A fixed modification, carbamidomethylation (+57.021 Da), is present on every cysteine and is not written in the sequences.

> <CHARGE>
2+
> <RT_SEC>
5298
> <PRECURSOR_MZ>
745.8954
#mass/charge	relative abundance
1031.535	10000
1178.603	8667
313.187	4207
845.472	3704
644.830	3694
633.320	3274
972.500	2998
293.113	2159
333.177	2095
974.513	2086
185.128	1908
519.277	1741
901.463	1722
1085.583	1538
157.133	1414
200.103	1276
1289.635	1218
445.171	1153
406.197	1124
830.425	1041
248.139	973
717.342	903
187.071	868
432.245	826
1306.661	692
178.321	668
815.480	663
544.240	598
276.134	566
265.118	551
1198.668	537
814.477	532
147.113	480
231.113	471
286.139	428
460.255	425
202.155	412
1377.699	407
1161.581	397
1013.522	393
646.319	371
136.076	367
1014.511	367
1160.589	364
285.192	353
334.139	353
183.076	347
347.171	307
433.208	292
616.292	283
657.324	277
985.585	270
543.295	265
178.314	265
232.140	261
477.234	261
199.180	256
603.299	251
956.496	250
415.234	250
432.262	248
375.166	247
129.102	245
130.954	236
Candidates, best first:
1) LAQFGEVLNSVGEK | 0.95
Intensity explained: 73% | Backbone bonds with an ion: 11 of 13 | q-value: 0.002
Identified fragments: y1-H2O = 129.102 | y1 = 147.113 | a2 = 157.133 | b2 = 185.128 | int(GE) = 187.071 | int(AQ) = 200.103 | int(QF-CO) = 248.139 | int(QF) = 276.134 | a3 = 285.192 | int(GEV) = 286.139 | b3 = 313.187 | y3 = 333.177 | int(FGE) = 334.139 | int(AQF) = 347.171 | y4 = 432.245 | a4 = 432.262 | int(FGEV) = 433.208 | b4 = 460.255 | y5 = 519.277 | y6-NH3 = 616.292 | y6 = 633.320 | y12-H2O^2 = 644.830 | b6 = 646.319 | y8 = 845.472 | y9-H2O = 956.496 | y9 = 974.513 | y10-H2O = 1013.522 | y10-NH3 = 1014.511 | y10 = 1031.535 | y11-H2O = 1160.589 | y11-NH3 = 1161.581 | y11 = 1178.603 | y12-NH3 = 1289.635 | y12 = 1306.661 | y13 = 1377.699

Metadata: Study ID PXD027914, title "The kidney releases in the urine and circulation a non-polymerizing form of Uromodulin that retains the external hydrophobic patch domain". The sample: organism: Homo sapiens; method: Orbitrap Fusion Lumos, trypsin digest, EThcD. Proteolysis was carried out with trypsin. Method used for fragmentation: HCD.